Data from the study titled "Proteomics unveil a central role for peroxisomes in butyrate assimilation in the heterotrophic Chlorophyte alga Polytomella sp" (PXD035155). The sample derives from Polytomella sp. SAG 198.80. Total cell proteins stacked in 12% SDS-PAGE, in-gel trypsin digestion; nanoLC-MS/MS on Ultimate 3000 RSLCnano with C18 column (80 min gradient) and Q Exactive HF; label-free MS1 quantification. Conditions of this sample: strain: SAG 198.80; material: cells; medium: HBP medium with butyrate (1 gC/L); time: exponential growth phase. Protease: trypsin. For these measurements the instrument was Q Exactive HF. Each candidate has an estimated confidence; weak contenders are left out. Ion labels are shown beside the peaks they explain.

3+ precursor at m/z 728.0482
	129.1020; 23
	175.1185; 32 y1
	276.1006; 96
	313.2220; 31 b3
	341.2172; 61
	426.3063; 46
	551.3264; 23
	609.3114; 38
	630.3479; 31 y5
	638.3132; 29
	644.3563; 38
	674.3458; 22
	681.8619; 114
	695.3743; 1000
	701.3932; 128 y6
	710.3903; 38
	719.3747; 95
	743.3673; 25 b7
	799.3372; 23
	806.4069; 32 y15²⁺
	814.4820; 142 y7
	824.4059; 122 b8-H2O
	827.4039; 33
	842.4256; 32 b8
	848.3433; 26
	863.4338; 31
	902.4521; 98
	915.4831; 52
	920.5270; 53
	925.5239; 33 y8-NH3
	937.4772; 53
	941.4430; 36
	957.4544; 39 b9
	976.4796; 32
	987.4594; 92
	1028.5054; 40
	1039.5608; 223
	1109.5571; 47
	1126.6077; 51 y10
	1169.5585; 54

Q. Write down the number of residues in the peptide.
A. Peptide length = 20 residues.

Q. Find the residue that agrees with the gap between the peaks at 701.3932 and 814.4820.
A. The gap equals 113.0888 and corresponds to leucine or isoleucine (L/I), which has a residue mass of 113.0841.

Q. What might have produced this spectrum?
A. KIAEEN(deam)GVDVSPQIAELVNR, 95%

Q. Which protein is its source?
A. acetyl-CoA carboxytransferase (PPAR00522_LOCUS15319, A0A7S0YKQ0, Polytomella parva), residues 104 to 123.

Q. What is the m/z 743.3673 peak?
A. The ion observed at m/z 743.3673 is b7. It represents the first 7 residues (KIAEENG), charge 1+.